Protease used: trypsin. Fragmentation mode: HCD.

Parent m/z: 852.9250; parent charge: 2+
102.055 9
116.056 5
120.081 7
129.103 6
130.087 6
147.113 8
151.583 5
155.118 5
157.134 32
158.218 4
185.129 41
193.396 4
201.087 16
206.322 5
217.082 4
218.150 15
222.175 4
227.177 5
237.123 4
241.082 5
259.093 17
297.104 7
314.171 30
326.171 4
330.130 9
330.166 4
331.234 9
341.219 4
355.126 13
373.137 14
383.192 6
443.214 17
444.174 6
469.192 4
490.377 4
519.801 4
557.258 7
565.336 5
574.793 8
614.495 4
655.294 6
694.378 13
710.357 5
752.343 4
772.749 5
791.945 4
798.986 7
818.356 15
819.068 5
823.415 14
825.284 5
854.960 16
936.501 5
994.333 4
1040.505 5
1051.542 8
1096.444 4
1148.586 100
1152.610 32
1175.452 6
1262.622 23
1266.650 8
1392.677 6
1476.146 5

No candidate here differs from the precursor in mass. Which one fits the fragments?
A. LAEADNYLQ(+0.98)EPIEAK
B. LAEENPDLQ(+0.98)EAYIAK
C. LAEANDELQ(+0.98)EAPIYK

B.

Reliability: very high
Marked peaks: {"y1": 147.113, "y2": 218.150, "y3": 331.234, "y5": 565.336, "y6": 694.378, "y7": 823.415, "y8": 936.501, "y9": 1051.542, "y10": 1148.586, "y10++": 574.793, "y11": 1262.622, "b2": 185.129, "b3": 314.171, "b4": 443.214, "b5": 557.258, "y1-H2O": 129.103, "y1-NH3": 130.087, "y13-NH3++": 752.343, "a2": 157.134, "AE internal": 201.087, "EE-H2O internal": 241.082, "EE internal": 259.093, "PDL internal": 326.171, "AEE internal": 330.130, "EEN-H2O internal": 355.126, "EEN internal": 373.137, "AEEN internal": 444.174, "PDLQ(+0.98)EA internal": 655.294, "imm(E)": 102.055}